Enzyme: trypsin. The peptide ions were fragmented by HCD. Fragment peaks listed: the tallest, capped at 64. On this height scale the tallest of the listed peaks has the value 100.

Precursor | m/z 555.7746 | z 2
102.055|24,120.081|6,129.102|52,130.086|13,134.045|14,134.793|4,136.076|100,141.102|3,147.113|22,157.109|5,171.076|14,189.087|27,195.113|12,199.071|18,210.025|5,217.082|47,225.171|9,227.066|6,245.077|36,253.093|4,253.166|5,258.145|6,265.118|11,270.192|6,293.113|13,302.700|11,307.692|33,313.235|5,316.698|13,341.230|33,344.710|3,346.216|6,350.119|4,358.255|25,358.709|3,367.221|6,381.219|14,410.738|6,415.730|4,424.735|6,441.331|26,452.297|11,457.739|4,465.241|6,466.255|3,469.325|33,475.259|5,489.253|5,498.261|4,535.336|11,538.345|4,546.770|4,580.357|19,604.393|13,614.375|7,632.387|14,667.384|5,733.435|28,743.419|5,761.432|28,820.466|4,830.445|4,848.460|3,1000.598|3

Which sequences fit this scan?
RLAKYESED (confidence 99%)

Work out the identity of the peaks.
134.05 [y_1], 350.12 [y_3], 270.19 [b_2], 341.23 [b_3], 469.33 [b_4], 632.39 [b_5], 316.70 [b_5²⁺], 761.43 [b_6], 381.22 [b_6²⁺], 848.46 [b_7], 424.74 [b_7²⁺], 489.25 [b_8²⁺], 245.08 [y_2-H2O], 253.17 [b_2-NH3], 452.30 [b_4-NH3], 614.38 [b_5-H2O], 307.69 [b_5-H2O²⁺], 743.42 [b_6-H2O], 830.45 [b_7-H2O], 415.73 [b_7-H2O²⁺], 313.24 [a_3], 441.33 [a_4], 604.39 [a_5], 733.44 [a_6], 820.47 [a_7], 546.77 [prec-H2O²⁺], 189.09 [internal ES-CO], 199.07 [internal ES-H2O], 217.08 [internal ES], 265.12 [internal YE-CO], 293.11 [internal YE], 102.06 [imm(E)], 136.08 [imm(Y)]

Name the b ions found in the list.
b2, b3, b4, b5, b6, b7 and b8.